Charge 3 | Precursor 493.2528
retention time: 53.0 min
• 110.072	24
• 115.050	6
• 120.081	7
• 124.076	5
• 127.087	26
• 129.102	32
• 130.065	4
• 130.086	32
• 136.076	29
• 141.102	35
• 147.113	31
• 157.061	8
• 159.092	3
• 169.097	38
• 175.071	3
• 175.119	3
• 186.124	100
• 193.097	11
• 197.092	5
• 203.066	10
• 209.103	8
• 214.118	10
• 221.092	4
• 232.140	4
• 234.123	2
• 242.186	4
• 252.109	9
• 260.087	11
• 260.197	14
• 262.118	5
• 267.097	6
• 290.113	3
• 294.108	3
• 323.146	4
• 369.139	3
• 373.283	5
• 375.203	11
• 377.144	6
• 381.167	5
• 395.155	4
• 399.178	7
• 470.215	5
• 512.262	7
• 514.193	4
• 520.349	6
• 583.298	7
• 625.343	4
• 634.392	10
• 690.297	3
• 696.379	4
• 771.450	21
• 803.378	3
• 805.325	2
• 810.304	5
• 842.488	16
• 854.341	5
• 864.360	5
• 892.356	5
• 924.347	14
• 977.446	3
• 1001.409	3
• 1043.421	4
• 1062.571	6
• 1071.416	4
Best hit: NVSDGYAHNFLLK
Conf.: very high, 99%
Modifications: none
Calculated mass: 1476.7361 Da
Explained intensity: 65%
Backbone bonds with an ion: 9 of 12
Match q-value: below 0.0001
Protein's organism: Priestia megaterium
Observed mass: 1476.737 Da
Order taken from the database: N1-V2, S3-D4, G5-Y6
Fragment matches: 186.12: a_2, 129.10: y_1-H2O, 130.09: y_1-NH3, 147.11: y_1, 136.08: imm(Y), 110.07: imm(H), 771.45: y_6, 842.49: y_7, 260.20: y_2, 260.09: int SDG, 375.20: int NFL, 193.10: int GY-CO, 634.39: y_5, 203.07: int SD, 214.12: b_2, 252.11: int HN, 209.10: int AH, 399.18: int HNF, 120.08: imm(F), 512.26: int HNFL, 1062.57: y_9, 520.35: y_4, 470.22: int AHNF, 262.12: int NF, 197.09: b_2-NH3, 373.28: y_3, 221.09: int GY, 323.15: int AHN, 242.19: y_2-H2O, 175.07: int SD-CO, 234.12: int NF-CO

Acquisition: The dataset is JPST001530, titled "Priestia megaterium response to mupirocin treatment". The sample originates from Priestia megaterium NBRC 15308 = ATCC 14581. The sample: strain: NBRC 15308 (ATCC 14581). Protein digestion was performed with trypsin. MS instrument: Q Exactive.